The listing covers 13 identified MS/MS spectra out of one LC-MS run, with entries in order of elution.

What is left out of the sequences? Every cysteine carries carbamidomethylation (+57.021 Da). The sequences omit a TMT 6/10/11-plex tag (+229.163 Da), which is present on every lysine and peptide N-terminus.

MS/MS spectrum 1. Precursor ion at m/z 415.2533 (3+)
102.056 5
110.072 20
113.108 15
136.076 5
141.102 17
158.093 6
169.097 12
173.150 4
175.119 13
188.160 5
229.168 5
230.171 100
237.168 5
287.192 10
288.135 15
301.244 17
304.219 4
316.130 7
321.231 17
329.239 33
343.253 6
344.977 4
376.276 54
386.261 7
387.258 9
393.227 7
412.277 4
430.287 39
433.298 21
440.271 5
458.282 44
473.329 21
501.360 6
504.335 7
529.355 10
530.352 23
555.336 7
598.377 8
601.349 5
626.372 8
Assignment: VEPANAGK (high)
Annotated peaks:
- tag ion, 230.171
- y1, 376.276
- b2, 458.282
- a2, 430.287
- b1, 329.239
- y2, 433.298
- a1, 301.244
- b4, 626.372
- a4, 598.377
- y3, 504.335
- b3, 555.336
- y4-NH3, 601.349
- imm E, 102.056
- b2-H2O, 440.271

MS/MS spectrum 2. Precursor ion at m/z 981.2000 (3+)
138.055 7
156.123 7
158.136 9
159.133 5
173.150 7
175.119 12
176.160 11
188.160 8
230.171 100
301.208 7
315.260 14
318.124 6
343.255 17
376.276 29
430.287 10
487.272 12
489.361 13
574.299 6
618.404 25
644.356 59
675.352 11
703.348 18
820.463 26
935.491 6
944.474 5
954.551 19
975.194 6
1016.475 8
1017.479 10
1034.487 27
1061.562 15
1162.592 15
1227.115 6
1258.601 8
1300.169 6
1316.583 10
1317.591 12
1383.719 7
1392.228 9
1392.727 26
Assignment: LSSGSEEDKKEEDSDEIK (fairly high)
Annotated peaks:
- tag ion, 230.171
- y1, 376.276
- b8, 1034.487
- y5, 820.463
- y3, 618.404
- y10++, 954.551
- b1, 343.255
- b13++, 1061.562
- b15++, 1162.592
- a1, 315.260
- y2, 489.361
- b8-H2O iso1, 1017.479
- b2, 430.287
- b8-H2O, 1016.475
- y6, 935.491
- parent-H2O+++, 975.194
- y17++, 1300.169
- b16++, 1227.115

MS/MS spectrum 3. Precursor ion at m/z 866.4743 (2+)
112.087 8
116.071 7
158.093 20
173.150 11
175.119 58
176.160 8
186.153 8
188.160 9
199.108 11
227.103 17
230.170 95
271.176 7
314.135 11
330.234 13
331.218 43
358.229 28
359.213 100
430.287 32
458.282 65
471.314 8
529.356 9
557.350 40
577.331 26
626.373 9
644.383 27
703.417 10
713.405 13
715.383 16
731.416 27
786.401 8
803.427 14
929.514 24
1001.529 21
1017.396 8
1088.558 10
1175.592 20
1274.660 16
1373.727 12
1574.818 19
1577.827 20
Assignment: EVVSSPTPESTTLR (high)
Annotated peaks:
- b1, 359.213
- tag ion, 230.170
- b2, 458.282
- y1, 175.119
- a1, 331.218
- b3, 557.350
- a2, 430.287
- b4, 644.383
- b5, 731.416
- y5, 577.331
- b7, 929.514
- y9, 1001.529
- y11, 1175.592
- y1-NH3, 158.093
- int(PE), 227.103
- y12, 1274.660
- y7, 803.427
- b5-H2O, 713.405
- y13, 1373.727
- int(PES), 314.135
- int(PT), 199.108
- y10, 1088.558
- a5, 703.417
- a3, 529.356
- b4-H2O, 626.373
- y7-NH3, 786.401
- imm R-NH3, 112.087
- y2-NH3, 271.176

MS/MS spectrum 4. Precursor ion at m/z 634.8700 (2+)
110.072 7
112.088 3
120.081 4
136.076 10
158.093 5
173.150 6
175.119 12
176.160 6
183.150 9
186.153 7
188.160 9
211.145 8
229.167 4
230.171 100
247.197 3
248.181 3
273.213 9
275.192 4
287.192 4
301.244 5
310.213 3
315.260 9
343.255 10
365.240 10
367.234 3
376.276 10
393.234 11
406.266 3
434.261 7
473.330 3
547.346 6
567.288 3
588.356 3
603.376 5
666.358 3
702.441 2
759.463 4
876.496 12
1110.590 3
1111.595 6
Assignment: YPIVGYTAR (fairly high)
Annotated peaks:
- tag ion, 230.171
- y8, 876.496
- y1, 175.119
- b1, 393.234
- a1, 365.240
- imm Y, 136.076
- y1-NH3, 158.093
- b3, 603.376
- b5, 759.463
- y6, 666.358
- imm R-NH3, 112.088
- y5, 567.288
- int(PIVG), 367.234
- int(PIV), 310.213
- b4, 702.441

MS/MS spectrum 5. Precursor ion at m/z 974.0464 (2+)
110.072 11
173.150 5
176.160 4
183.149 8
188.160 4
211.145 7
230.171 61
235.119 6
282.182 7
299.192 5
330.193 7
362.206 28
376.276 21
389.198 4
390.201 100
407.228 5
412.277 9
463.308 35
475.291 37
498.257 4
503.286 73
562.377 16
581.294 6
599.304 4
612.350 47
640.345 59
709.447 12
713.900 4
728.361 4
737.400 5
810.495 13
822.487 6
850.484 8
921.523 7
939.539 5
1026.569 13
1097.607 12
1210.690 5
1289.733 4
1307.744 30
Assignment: CLHPLASETFVSK (high)
Annotated peaks:
- b1, 390.201
- b2, 503.286
- tag ion, 230.171
- b3, 640.345
- a3, 612.350
- a2, 475.291
- y2, 463.308
- y10, 1307.744
- a1, 362.206
- y1, 376.276
- y3, 562.377
- y5, 810.495
- y7, 1026.569
- y4, 709.447
- y8, 1097.607
- imm H, 110.072
- b5, 850.484
- int(PL-CO), 183.149
- int(PLA), 282.182
- b6, 921.523
- int(PL), 211.145
- int(HP), 235.119
- a5, 822.487
- y9, 1210.690
- y6, 939.539
- b4, 737.400
- y10-H2O, 1289.733
- int(PLASE), 498.257
- y11-H2O++, 713.900
- int(PLASET), 599.304

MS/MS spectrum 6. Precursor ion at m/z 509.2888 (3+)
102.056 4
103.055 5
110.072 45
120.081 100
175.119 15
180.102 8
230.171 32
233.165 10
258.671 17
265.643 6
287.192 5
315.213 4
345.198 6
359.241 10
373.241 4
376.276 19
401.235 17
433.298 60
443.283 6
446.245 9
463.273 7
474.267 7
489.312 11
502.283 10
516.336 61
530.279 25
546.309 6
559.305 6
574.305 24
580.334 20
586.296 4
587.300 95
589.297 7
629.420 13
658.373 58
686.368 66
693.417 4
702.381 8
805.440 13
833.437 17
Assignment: GNEGVFIM(+15.99)GK (high)
Annotated peaks:
- imm F, 120.081
- b4, 587.300
- b5, 686.368
- y3-CH4SO, 516.336
- y2, 433.298
- a5, 658.373
- tag ion, 230.171
- b3, 530.279
- y3, 580.334
- y1, 376.276
- b6, 833.437
- b2, 401.235
- a6, 805.440
- y4-CH4SO, 629.420
- a3, 502.283
- a4, 559.305
- b1, 287.192
- a2, 373.241
- imm E, 102.056
- y4, 693.417
Probable co-eluting peptide: DTQLHLDDALR (3+), giving y1 175.119, y3 359.241, b2 446.245, y4 474.267, b3 574.305, y5 589.297, y6 702.381

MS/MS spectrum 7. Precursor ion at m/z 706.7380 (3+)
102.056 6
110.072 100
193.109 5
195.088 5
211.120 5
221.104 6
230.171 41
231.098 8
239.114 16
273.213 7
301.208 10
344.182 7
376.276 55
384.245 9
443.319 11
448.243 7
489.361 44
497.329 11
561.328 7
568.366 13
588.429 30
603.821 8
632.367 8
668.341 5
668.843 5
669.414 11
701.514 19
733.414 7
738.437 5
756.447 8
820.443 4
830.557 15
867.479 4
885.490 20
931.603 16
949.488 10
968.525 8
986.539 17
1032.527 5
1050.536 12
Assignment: AM(+15.99)IATSETHTELVIK (high)
Annotated peaks:
- imm H, 110.072
- y1, 376.276
- y2, 489.361
- tag ion, 230.171
- y3, 588.429
- b7-CH4SO, 885.490
- y4, 701.514
- b8-CH4SO, 986.539
- int(TH), 239.114
- y6, 931.603
- y5, 830.557
- b4-CH4SO, 568.366
- b8, 1050.536
- b3-CH4SO, 497.329
- b5-CH4SO, 669.414
- b1, 301.208
- b7, 949.488
- b2-CH4SO, 384.245
- int(ET), 231.098
- b6-CH4SO, 756.447
- b4, 632.367
- a1, 273.213
- b2, 448.243
- b5, 733.414
- int(TEL), 344.182
- b3, 561.328
- int(TH-H2O), 221.104
- imm E, 102.056
- b8-H2O, 1032.527
- int(TH-CO), 211.120
- b6, 820.443

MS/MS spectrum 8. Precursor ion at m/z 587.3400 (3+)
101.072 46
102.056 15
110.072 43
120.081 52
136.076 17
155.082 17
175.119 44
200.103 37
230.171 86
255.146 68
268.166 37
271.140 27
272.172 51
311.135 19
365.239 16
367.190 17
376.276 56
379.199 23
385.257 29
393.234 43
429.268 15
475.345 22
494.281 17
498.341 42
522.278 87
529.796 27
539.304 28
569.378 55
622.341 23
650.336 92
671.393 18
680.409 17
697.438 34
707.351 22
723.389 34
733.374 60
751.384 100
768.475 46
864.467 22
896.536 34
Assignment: YEQTLQAQAILPR (high)
Annotated peaks:
- b4, 751.384
- b3, 650.336
- b2, 522.278
- tag ion, 230.171
- y2-NH3, 255.146
- b4-H2O, 733.374
- y5, 569.378
- y2, 272.172
- y7, 768.475
- imm Q, 101.072
- y1, 175.119
- b1, 393.234
- y4, 498.341
- int(QA), 200.103
- y6, 697.438
- y8, 896.536
- a4, 723.389
- y3, 385.257
- int(AQA), 271.140
- a3, 622.341
- b5, 864.467
- a2, 494.281
- y6-NH3, 680.409
- imm Y, 136.076
- a1, 365.239
- imm E, 102.056

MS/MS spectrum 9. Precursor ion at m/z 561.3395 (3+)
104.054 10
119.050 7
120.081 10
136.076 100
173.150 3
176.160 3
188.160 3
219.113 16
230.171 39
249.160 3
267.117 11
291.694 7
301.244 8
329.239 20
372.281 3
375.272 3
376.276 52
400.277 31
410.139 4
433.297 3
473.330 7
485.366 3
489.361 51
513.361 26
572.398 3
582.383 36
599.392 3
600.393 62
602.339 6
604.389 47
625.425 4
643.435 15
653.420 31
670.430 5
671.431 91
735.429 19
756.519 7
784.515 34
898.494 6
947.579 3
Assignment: VAISAIYMDLK (high)
Annotated peaks:
- imm Y, 136.076
- b5, 671.431
- b4, 600.393
- y1, 376.276
- y2, 489.361
- y3, 604.389
- tag ion, 230.171
- b4-H2O, 582.383
- b6, 784.515
- b2, 400.277
- b5-H2O, 653.420
- b3, 513.361
- b1, 329.239
- y4, 735.429
- a5, 643.435
- imm M, 104.054
- a1, 301.244
- a6, 756.519
- y5, 898.494
- int(YMD), 410.139
- a2, 372.281
- a4, 572.398
- b7, 947.579
- a3, 485.366

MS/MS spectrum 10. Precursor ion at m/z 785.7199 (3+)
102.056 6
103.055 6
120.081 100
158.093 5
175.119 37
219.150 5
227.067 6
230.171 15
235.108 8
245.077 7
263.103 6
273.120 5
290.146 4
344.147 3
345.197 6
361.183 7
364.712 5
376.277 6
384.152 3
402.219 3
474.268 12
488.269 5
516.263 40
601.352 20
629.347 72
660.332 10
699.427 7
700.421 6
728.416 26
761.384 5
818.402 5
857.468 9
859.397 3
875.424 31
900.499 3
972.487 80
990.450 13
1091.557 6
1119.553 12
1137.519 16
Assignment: DGNLVEDFVFDGGTGEIADR (high)
Annotated peaks:
- imm F, 120.081
- b7, 972.487
- b4, 629.347
- b3, 516.263
- y1, 175.119
- y9, 875.424
- b5, 728.416
- a4, 601.352
- y11, 1137.519
- tag ion, 230.171
- y10, 990.450
- b8, 1119.553
- y4, 474.268
- y6, 660.332
- int(DF-CO), 235.108
- int(ED), 245.077
- y3, 361.183
- int(ED-H2O), 227.067
- imm E, 102.056
- b1, 345.197
- a5, 700.421
- int(DF), 263.103
- a8, 1091.557
- y8, 818.402
- y1-NH3, 158.093
- y2-NH3, 273.120
- y7, 761.384
- a3, 488.269
- y2, 290.146
- b2, 402.219
- int(VED), 344.147

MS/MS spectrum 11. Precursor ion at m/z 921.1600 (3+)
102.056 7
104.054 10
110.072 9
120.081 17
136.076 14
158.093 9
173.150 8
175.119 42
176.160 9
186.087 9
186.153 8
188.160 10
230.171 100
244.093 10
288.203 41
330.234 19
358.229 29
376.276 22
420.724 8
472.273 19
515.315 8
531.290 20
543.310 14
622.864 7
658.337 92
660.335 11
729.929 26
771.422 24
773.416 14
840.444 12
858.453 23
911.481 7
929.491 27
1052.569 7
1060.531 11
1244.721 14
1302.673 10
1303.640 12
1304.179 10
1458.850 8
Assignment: QNADISAMQDTINKLENELR (high)
Annotated peaks:
- tag ion, 230.171
- b4, 658.337
- y1, 175.119
- y2, 288.203
- b1, 358.229
- b7, 929.491
- y10++, 729.929
- b5, 771.422
- b6, 858.453
- y4, 531.290
- b2, 472.273
- a1, 330.234
- y8, 1244.721
- y6, 773.416
- b3, 543.310
- b6-H2O, 840.444
- y5, 660.335
- b8, 1060.531
- imm M, 104.054
- int(QD), 244.093
- int(NA), 186.087
- y1-NH3, 158.093
- y10, 1458.850
- a3, 515.315
- y16++, 1052.569
- b7-H2O, 911.481
- y8++, 622.864
- imm E, 102.056

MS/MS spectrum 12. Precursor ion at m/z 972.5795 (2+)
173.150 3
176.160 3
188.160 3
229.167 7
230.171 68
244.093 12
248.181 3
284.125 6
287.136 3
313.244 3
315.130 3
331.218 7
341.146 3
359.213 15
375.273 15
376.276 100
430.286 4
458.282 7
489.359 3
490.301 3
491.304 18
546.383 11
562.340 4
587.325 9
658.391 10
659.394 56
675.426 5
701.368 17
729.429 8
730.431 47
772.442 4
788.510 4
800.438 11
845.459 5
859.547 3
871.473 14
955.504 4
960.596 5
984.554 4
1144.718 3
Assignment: EVENVAITALEGLK (high)
Annotated peaks:
- y1, 376.276
- tag ion, 230.171
- b4, 701.368
- b1, 359.213
- b6, 871.473
- int(EN), 244.093
- y3, 546.383
- b5, 800.438
- b3, 587.325
- a1, 331.218
- b2, 458.282
- y7, 960.596
- y4, 675.426
- a5, 772.442
- b7, 984.554
- y5, 788.510
- a2, 430.286
- y6, 859.547
- y2, 489.359
- y9, 1144.718

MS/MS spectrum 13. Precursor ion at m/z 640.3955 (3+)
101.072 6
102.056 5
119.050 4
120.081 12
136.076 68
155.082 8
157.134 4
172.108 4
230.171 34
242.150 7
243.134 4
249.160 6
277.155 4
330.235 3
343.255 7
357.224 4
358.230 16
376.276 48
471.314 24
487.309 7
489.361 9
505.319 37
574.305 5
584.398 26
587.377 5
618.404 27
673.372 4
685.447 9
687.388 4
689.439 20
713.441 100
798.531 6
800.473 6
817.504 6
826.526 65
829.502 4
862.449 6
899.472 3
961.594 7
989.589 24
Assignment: QLLELYLQALEK (high)
Annotated peaks:
- b4, 713.441
- imm Y, 136.076
- b5, 826.526
- y1, 376.276
- y2, 505.319
- tag ion, 230.171
- y3, 618.404
- b3, 584.398
- b6, 989.589
- b2, 471.314
- y4, 689.439
- b1, 358.230
- a4, 685.447
- int(LQ), 242.150
- y2-H2O, 487.309
- a6, 961.594
- y5-NH3, 800.473
- int(LY-CO), 249.160
- a5, 798.531
- y5, 817.504
- imm Q, 101.072
- imm E, 102.056
- int(LY), 277.155
- int(LE), 243.134
- a1, 330.235

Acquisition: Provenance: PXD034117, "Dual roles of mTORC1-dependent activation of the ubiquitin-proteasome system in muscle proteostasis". The biological material was derived from Mus musculus. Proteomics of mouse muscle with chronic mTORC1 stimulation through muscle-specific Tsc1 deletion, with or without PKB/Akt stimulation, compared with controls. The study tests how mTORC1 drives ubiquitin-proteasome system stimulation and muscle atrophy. Sample details: material: skeletal muscle. Digestion protease: trypsin. These spectra were measured on Q Exactive HF.